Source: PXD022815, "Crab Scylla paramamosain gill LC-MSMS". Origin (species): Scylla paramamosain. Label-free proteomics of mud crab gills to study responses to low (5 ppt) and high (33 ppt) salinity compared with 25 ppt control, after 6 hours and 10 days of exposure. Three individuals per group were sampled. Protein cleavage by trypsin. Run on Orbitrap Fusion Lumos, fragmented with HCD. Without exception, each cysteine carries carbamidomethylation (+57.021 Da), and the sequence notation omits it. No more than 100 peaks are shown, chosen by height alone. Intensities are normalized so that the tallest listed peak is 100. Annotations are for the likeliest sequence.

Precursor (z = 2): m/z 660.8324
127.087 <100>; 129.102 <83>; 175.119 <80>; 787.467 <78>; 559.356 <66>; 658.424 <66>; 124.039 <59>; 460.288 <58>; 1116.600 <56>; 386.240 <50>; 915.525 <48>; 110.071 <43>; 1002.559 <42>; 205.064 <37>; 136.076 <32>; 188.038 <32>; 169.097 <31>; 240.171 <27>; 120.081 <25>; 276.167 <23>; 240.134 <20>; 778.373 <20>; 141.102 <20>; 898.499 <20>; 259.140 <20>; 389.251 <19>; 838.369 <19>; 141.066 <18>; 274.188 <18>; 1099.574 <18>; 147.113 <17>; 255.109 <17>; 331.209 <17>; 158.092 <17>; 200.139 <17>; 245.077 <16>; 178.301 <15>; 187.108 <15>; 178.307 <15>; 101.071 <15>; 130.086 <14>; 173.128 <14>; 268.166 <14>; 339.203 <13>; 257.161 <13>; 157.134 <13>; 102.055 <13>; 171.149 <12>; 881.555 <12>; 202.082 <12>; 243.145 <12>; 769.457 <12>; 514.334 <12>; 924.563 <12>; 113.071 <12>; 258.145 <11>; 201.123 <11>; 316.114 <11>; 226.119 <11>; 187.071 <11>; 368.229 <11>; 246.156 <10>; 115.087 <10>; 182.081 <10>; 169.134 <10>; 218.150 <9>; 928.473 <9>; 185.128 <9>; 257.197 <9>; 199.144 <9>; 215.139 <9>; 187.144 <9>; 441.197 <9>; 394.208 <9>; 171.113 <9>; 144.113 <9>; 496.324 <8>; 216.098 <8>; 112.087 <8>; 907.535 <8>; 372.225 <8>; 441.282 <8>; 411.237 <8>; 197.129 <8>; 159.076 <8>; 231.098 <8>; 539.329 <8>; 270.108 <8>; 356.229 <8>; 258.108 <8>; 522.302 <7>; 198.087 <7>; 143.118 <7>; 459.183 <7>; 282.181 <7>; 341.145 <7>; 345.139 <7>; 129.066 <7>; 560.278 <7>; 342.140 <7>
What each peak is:
175.119  y1 +R
276.167  y2 +T
389.251  y3 +L
460.288  y4 +A
559.356  y5 +V
658.424  y6 +V
787.467  y7 +E
915.525  y8 +Q
1002.559  y9 +S
1116.600  y10 +N
205.064  b2 +GM[Oxidation]
158.092  y1-NH3
259.140  y2-NH3
372.225  y3-NH3
769.457  y7-H2O
898.499  y8-NH3
1099.574  y10-NH3
141.066  b2-CH4SO
255.109  b3-CH4SO
342.140  b4-CH4SO
345.139  int. SQE
459.183  int. NSQE
101.071  immonium Q
102.055  immonium E
112.087  immonium R-NH3
Match: GM[Oxidation]NSQEVVALTR
Reliability: very strong
Modified residues: oxidation on M2
Calculated mass: 1319.6503 Da
Explained intensity: 39%
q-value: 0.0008
Source protein: Thymidine phosphorylase (O3P69_011185, A0AAW0ST83)
Location: 62-73
Protein's organism: Scylla paramamosain
Residues the ladder does not order: G1-M2